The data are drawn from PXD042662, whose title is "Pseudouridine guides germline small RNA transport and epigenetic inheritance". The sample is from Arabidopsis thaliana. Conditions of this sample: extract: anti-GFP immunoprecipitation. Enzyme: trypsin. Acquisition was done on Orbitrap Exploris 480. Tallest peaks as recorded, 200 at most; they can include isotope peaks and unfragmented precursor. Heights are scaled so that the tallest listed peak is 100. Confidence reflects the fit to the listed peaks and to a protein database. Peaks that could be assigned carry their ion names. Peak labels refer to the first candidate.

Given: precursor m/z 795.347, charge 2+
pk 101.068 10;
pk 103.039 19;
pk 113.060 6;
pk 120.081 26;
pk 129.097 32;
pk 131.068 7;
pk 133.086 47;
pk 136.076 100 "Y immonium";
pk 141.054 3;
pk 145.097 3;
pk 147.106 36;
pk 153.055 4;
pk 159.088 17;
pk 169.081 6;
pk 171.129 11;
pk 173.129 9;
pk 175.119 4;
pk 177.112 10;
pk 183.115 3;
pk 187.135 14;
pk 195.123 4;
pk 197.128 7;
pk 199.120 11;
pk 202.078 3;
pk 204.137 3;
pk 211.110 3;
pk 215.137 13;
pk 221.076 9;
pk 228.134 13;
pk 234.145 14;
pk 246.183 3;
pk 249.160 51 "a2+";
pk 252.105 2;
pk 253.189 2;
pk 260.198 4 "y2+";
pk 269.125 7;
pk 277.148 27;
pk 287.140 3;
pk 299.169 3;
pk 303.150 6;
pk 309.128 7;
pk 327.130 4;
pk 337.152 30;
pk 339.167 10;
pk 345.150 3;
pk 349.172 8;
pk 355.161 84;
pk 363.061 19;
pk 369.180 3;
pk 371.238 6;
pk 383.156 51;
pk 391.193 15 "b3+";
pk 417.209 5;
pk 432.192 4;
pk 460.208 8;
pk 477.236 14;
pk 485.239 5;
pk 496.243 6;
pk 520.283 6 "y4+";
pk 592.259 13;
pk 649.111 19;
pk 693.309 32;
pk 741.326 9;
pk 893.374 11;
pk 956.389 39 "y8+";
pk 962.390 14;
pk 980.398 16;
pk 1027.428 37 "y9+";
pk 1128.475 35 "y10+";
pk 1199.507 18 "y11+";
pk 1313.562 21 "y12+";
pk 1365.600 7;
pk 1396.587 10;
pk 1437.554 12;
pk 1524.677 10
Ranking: {"YLNATAGTC(mmts)EEMIK": "45%", "YLNATAGTC(mmts)EEMLK": "45%"}
Mass alone cannot separate the I and L versions.
Observed mass: 1588.679 Da